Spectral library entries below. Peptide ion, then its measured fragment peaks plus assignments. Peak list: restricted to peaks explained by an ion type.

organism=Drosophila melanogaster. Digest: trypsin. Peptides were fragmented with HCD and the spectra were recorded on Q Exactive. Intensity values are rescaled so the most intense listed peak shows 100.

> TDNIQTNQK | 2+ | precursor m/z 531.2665
101.072	34	immonium Q
129.103	89	y1-18
130.087	44	y1-17
147.113	97	y1
189.087	40	a2
217.082	62	b2
257.162	14	y2-18
258.145	100	y2-17
275.172	18	y2
313.114	14	b3-18
331.125	32	b3
344.156	15	QTN internal
372.187	11	y3-17
473.234	13	y4-17
490.263	39	y4
600.310	18	y5-18
601.297	38	y5-17
618.322	15	y5
ID confidence: 0.99

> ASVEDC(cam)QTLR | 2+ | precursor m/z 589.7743
133.043	30	immonium C(cam)
159.075	33	b2
159.112	66	SV-28 internal
175.118	84	y1
187.106	40	SV internal
201.122	34	VE-28 internal
229.118	25	VE internal
240.133	52	b3-18
517.310	27	y4
677.336	82	y5
792.366	95	y6
903.402	32	y7-18
921.409	100	y7
1020.470	30	y8
ID confidence: 0.99

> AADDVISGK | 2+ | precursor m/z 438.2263
115.087	78	a2
129.103	88	y1-18
130.087	48	y1-17
143.082	38	b2
147.113	59	y1
186.124	28	y2-18
187.108	15	y2-17
204.135	100	y2
258.144	9	ISG internal
291.167	73	y3
302.097	12	ADD internal
330.130	26	DDV internal
404.251	24	y4
503.321	10	y5
618.347	10	y6
733.367	11	y7
ID confidence: 0.99

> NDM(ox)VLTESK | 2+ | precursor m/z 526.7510
129.103	100	y1-18
130.087	42	y1-17
147.114	67	y1
230.076	35	b2
234.146	94	y2
345.175	47	y3-18
377.114	45	b3
577.321	72	y5
ID confidence: 0.99